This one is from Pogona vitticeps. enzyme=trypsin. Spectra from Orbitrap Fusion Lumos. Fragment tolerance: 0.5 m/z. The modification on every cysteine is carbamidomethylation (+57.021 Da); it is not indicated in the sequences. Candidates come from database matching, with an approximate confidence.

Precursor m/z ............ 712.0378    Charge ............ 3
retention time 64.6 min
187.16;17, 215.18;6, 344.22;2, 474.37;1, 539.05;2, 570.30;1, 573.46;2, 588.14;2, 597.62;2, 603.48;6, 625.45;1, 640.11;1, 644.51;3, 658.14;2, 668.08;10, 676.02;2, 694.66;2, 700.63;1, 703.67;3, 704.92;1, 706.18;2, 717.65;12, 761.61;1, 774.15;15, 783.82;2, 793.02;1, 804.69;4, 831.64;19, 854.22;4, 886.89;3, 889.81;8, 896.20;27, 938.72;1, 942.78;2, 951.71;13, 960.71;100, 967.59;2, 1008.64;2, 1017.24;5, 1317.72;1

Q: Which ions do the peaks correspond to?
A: 644.51: y6, 539.05: y9++ +RFE, 603.48: y10++ +E, 668.08: y11++ +E, 717.65: y12++ +V, 774.15: y13++ +L, 831.64: y14++ +D, 896.20: y15++ +E, 960.71: y16++ +E, 1017.24: y17++ +L, 215.18: b2 +TL, 886.89: y15-H2O++, 951.71: y16-H2O++, 187.16: a2, 706.18: parent-H2O+++

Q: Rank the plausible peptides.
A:
#1 TLEEDLVEERFEAVVLSR, secure

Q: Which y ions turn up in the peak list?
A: y6, y9, y10, y11, y12, y13, y14, y15, y16 and y17.